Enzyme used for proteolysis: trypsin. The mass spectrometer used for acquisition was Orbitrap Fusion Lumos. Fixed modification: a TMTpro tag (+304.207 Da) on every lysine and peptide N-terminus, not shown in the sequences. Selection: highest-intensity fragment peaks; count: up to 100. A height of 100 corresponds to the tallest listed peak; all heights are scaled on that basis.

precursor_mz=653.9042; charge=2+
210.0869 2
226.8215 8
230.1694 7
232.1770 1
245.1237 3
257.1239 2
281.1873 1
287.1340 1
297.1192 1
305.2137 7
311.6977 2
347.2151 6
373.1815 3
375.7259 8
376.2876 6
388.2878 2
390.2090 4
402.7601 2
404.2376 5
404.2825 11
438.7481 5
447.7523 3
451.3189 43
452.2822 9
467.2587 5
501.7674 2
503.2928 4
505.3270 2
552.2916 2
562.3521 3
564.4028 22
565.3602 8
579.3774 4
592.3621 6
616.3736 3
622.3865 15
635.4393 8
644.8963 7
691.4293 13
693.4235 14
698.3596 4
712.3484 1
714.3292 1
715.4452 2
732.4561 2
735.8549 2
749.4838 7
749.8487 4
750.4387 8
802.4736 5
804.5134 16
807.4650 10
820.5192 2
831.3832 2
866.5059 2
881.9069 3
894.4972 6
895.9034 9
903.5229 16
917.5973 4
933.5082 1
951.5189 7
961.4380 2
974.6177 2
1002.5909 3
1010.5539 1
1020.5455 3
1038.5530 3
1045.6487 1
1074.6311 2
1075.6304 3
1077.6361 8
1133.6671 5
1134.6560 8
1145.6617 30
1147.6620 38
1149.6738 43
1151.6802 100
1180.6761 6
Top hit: VTSVLIGASR (confidence 0.99)
Precursor mass error: -0.2 ppm
Backbone bonds with an ion: 8 of 9
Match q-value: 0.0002
Stretches of unproven order: S9-R10
Peak identities: 245.12 = y2-NH3+; 305.21 = tag ion; 373.18 = y4-NH3+; 376.29 = a1+; 390.21 = y4+; 404.28 = b1+; 503.29 = y5+; 505.33 = b2+; 592.36 = b3+; 616.37 = y6+; 644.90 = precursor-H2O++; 691.43 = b4+; 715.45 = y7+; 802.47 = y8+; 804.51 = b5+; 903.52 = y9+; 917.60 = b6+; 974.62 = b7+; 1045.65 = b8+
Probable second peptide in the scan: FLGAGGSGSTANAIK [z=3] - 451.32 = y1+; 564.40 = y2+; 622.39 = b3+; 635.44 = y3+; 693.42 = b4+; 749.48 = y4+; 807.47 = b6+; 820.52 = y5+; 894.50 = b7+; 951.52 = b8+; 1038.55 = b9+